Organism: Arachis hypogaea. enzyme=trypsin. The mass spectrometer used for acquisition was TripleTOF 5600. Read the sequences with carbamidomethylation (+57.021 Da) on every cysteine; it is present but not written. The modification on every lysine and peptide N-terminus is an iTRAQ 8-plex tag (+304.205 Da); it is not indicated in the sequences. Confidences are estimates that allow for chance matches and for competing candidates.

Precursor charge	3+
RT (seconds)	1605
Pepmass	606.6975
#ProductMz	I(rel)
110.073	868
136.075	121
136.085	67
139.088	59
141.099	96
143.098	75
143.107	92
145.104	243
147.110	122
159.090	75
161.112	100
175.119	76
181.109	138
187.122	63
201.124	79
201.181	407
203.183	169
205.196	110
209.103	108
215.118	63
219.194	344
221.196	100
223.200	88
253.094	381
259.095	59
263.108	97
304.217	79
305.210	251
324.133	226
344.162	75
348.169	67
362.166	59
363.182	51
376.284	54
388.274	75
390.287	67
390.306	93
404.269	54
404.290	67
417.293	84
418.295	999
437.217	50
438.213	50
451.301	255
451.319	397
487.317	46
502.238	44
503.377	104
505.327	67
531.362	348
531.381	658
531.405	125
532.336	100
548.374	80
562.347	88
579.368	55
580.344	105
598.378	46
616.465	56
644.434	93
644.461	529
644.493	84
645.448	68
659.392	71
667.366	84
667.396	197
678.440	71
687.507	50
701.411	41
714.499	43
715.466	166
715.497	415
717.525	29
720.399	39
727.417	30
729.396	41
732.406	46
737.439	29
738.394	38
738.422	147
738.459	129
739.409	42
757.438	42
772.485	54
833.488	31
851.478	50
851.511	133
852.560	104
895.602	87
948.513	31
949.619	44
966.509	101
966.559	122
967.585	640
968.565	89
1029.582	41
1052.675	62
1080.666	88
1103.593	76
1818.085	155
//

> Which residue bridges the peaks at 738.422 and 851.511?
Difference 113.089, in line with leucine or isoleucine (L/I) (residue mass 113.084).

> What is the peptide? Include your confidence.
LLLAHDIASEK, probability 0.99

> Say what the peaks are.
y1: 451.32
y3: 667.40
y4: 738.42
y5: 851.51
y7: 1103.59
b1: 418.30
b2: 531.38
b3: 644.46
b4: 715.50
b5: 852.56
b6: 967.59
b7: 1080.67
y2-H2O: 562.35
y5-H2O: 833.49
y6-H2O: 948.51
a1: 390.31
a2: 503.38
a3: 616.47
a4: 687.51
a7: 1052.68
precursor: 1818.09
internal-AH-CO: 181.11
internal-AH: 209.10
internal-HD: 253.09
imm(H): 110.07
tag ion: 305.21